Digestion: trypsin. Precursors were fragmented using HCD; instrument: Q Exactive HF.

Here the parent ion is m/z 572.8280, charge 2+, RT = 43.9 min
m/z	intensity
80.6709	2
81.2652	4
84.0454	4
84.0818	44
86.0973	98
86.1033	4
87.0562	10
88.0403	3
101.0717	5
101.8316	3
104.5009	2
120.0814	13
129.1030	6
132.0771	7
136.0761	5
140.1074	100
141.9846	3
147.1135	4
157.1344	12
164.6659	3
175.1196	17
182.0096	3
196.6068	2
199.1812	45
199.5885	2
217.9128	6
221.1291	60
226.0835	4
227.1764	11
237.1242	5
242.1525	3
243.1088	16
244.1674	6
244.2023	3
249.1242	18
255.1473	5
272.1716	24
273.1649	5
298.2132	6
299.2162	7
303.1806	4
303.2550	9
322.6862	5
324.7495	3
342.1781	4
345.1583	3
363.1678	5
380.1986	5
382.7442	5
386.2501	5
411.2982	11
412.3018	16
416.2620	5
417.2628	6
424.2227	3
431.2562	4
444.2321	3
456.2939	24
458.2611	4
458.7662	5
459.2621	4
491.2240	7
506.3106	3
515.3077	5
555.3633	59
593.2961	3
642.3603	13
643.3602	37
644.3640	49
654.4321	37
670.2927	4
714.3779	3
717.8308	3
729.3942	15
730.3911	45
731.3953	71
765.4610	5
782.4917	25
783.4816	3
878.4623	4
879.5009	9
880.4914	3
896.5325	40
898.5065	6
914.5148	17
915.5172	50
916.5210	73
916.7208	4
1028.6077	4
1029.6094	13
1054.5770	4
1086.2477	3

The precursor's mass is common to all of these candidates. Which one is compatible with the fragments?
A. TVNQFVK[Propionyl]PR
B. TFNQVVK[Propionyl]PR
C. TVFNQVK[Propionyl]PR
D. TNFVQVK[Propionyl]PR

Selected: B, TFNQVVK[Propionyl]PR.

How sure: 90%
Assignments: 84.0454: imm. Q-17, 87.0562: imm. N, 101.0717: imm. Q, 120.0814: imm. F, 175.1196: y1, 221.1291: a2, 249.1242: b2, 255.1473: y2-17, 272.1716: y2, 342.1781: internal NQV, 345.1583: b3-18, 363.1678: b3, 456.2939: y3, 491.2240: b4, 555.3633: y4, 654.4321: y5, 765.4610: y6-17, 782.4917: y6, 879.5009: y7-17, 896.5325: y7